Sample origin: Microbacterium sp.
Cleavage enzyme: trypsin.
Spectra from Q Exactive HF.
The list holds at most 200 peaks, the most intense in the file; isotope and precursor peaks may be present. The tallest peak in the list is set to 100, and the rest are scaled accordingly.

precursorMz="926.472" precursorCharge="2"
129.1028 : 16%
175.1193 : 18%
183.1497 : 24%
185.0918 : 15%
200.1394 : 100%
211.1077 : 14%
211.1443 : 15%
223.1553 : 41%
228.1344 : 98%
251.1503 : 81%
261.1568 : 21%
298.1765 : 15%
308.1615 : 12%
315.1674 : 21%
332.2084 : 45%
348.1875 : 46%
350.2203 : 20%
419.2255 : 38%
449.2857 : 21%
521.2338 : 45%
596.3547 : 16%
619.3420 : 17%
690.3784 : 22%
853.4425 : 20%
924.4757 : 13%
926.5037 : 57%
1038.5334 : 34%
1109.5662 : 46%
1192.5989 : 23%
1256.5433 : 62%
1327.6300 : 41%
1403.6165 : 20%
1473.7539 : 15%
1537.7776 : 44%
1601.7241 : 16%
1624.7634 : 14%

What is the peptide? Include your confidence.
NISPLAM(ox)ANAYATVASGGK [99%]

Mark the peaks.
| m/z | ion |
|---|---|
| 200.14 | a2 |
| 228.13 | b2 |
| 348.19 | y4 |
| 1109.57 | y12 |
| 1537.78 | y16 |
| 1327.63 | y14 |
| 419.23 | y5 |
| 1038.53 | y11 |
| 183.15 | int(PL-CO) |
| 1192.60 | y13-CH4SO |
| 690.38 | y8 |
| 315.17 | b3 |
| 261.16 | y3 |
| 853.44 | y9 |
| 619.34 | y7 |
| 129.10 | y1-H2O |
| 211.14 | int(PL) |
| 185.09 | int(SP) |
| 298.18 | int(ISP) |
| 211.11 | b2-NH3 |
| 924.48 | y10 |

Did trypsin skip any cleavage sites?
None present.

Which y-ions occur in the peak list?
y3, y4, y5, y7, y8, y9, y10, y11, y12, y14 and y16.

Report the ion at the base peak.
You are looking at a2 at m/z 200.1394, which corresponds to the first 2 residues (NI), charge 1+, minus CO.

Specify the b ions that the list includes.
b2 and b3.